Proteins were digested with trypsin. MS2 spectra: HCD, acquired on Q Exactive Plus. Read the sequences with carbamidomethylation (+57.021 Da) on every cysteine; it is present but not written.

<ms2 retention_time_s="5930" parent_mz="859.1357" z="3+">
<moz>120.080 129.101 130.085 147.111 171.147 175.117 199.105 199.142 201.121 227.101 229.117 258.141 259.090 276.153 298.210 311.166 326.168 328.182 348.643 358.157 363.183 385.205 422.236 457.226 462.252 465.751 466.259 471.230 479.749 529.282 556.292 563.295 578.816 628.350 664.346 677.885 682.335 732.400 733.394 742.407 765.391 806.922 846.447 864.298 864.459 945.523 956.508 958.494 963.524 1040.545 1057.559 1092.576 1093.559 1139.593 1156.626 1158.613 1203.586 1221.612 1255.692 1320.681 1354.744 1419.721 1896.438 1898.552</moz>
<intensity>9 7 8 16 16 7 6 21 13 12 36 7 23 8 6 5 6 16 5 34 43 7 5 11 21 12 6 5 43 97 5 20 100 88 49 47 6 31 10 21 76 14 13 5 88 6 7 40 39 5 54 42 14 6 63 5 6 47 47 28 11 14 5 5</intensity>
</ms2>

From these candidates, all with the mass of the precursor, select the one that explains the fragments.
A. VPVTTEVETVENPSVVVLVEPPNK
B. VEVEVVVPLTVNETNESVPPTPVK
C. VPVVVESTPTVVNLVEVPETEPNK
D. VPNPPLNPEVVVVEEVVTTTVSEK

D - VPNPPLNPEVVVVEEVVTTTVSEK.

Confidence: 90%
Other candidates: PVNPPLNPEVVVVEEVVTTTVSEK [5%]
Ions assigned, taking the likeliest candidate: 147.111 y1+, 276.153 y2+, 363.183 y3+, 462.252 y4+, 563.295 y5+, 664.346 y6+, 765.391 y7+, 864.459 y8+, 963.524 y9+, 1092.576 y10+, 1221.612 y11+, 1320.681 y12+, 311.166 b3+, 732.400 b7+, 958.494 b9+, 1057.559 b10+, 1156.626 b11+, 1255.692 b12+, 129.101 y1-H2O+, 130.085 y1-NH3+, 258.141 y2-H2O+, 846.447 y8-H2O+, 945.523 y9-H2O+, 1139.593 b11-NH3+, 171.147 internal-VV-CO, 199.105 internal-PE-CO, 199.142 internal-VV, 201.121 internal-VT, 227.101 internal-PE, 229.117 internal-EV, 259.090 internal-EE, 298.210 internal-VVV, 326.168 internal-PEV, 328.182 internal-EVV, 358.157 internal-VEE, 422.236 internal-NPPL, 457.226 internal-VVEE